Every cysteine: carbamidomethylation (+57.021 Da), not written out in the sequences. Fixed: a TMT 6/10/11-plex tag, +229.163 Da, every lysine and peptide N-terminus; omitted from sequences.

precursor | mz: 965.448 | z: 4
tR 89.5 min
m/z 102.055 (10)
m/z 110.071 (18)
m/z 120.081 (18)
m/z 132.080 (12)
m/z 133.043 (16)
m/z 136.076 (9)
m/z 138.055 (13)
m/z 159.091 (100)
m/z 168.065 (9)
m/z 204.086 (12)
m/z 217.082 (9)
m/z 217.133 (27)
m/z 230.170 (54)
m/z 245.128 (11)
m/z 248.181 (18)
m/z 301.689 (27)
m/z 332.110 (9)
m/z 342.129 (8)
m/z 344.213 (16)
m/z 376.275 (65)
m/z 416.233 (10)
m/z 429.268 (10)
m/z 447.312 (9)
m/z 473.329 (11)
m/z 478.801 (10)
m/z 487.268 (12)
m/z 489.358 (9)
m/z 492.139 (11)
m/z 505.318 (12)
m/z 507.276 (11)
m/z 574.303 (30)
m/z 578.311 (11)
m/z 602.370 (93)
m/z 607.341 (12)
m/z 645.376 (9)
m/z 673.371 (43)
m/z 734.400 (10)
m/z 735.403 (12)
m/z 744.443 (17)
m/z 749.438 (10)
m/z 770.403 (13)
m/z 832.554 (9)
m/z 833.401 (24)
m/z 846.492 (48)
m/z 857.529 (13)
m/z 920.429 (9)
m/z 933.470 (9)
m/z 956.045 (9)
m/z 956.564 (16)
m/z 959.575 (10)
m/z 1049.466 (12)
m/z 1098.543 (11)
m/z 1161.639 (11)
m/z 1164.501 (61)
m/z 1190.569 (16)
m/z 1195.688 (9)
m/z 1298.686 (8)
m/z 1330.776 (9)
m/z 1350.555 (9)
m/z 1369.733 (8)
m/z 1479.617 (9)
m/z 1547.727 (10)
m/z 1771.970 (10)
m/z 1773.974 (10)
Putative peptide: GEASVCSEDWESGEEFTCTVAHSDLPFPEK 99%
Modifications: only the fixed ones | Calculated mass: 3857.7442 Da | Matched intensity: 68% | Bonds covered: 17 of 29 | Observed mass: 3857.763 Da
Ion assignments: 102.055 (imm. E) | 110.071 (imm. H) | 120.081 (imm. F) | 133.043 (imm. C(cam)) | 159.091 (imm. W) | 217.082 (SE internal) | 217.133 (PF-CO internal) | 230.170 (cleaved tag) | 245.128 (PF internal) | 301.689 (y3 2+) | 332.110 (SED internal) | 376.275 (y1) | 416.233 (b2) | 487.268 (b3) | 492.139 (CSED internal) | 505.318 (y2) | 574.303 (b4) | 602.370 (y3) | 645.376 (a5) | 673.371 (b5) | 749.438 (y4) | 833.401 (b6) | 846.492 (y5) | 920.429 (b7) | 959.575 (y6) | 1161.639 (y8) | 1164.501 (b9) | 1190.569 (y19 2+) | 1298.686 (y9) | 1369.733 (y10) | 1479.617 (b11)

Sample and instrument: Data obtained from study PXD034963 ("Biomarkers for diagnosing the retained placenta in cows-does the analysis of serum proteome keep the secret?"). The sample comes from Bos taurus. Sample details: material: serum; time: 12-24 h after calving; mixed groups: retained placenta and physiologic puerperium samples plus pooled internal standard. Digestion protease: trypsin. Source instrument: Q Exactive.